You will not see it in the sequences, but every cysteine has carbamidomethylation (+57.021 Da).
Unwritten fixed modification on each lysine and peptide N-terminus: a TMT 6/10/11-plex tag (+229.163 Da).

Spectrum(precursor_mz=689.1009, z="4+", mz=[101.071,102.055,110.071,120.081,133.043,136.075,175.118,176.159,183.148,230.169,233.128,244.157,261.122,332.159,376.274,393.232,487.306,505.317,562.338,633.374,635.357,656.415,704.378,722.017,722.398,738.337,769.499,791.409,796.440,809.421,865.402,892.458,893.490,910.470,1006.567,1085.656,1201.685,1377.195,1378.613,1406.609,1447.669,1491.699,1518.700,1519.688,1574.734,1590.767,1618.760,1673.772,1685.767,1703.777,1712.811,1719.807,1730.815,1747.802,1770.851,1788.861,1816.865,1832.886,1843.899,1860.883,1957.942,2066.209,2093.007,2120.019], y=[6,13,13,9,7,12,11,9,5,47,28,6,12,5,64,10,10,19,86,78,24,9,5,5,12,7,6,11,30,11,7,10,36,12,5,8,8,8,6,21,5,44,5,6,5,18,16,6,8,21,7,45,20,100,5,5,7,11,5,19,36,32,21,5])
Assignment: no reliable match
Precursor neutral mass: 2752.374 Da

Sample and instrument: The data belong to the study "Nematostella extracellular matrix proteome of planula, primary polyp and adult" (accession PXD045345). Species: Nematostella vectensis. Recorded for this sample: material: decellularized mesoglea (extracellular matrix). Cleaved with trypsin. The instrument in this experiment was Q Exactive.